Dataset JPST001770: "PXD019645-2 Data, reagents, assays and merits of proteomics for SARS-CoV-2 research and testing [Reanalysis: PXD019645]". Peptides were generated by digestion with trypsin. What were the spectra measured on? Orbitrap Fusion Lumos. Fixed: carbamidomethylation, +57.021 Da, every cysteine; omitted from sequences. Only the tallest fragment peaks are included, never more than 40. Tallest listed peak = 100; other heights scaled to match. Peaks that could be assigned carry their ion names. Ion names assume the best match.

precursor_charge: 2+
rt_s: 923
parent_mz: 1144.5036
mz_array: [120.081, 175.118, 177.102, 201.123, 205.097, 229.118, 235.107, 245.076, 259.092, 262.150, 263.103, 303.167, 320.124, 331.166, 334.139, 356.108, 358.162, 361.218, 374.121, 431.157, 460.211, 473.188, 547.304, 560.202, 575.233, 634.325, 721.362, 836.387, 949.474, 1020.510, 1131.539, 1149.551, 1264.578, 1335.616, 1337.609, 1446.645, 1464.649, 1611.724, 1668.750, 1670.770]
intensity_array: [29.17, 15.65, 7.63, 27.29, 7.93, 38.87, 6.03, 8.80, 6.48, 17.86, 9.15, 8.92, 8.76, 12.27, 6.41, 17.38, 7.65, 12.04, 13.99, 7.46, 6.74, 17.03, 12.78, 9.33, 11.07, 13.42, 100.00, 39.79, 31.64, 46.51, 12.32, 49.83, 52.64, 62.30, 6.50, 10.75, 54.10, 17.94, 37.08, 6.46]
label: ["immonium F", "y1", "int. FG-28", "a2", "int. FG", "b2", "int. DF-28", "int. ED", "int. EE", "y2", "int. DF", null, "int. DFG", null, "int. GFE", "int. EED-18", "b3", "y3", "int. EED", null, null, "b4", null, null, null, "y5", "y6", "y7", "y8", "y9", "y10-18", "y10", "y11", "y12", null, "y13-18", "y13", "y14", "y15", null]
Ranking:
* VEEDFGFEADEALDSSWVSR	0.99
Elemental formula: C100H142N24O38; Theoretical neutral mass: 2286.9917 Da; Mass error: +0.4 ppm; Matched intensity: 91%; Bonds covered: 17 of 19; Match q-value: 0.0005; Order not shown by the fragments: V1-E2, S16-W17